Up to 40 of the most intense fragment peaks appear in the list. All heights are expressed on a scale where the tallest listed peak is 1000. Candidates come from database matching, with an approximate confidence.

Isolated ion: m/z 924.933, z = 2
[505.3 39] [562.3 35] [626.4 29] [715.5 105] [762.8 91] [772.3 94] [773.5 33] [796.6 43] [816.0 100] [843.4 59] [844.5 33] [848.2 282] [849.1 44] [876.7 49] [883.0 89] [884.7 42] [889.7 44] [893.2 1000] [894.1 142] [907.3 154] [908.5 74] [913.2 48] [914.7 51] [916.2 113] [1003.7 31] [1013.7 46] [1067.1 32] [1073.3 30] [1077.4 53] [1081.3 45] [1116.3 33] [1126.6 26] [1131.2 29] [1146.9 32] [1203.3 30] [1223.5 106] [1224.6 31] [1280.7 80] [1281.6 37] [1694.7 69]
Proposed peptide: unidentified
Neutral mass: 1847.851 Da

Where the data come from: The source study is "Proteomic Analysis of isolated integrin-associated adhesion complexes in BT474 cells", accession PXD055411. Sample source (organism): Homo sapiens. MS/MS acquired on LTQ FT. Fragments were measured at unit resolution, so match them within 0.5 m/z.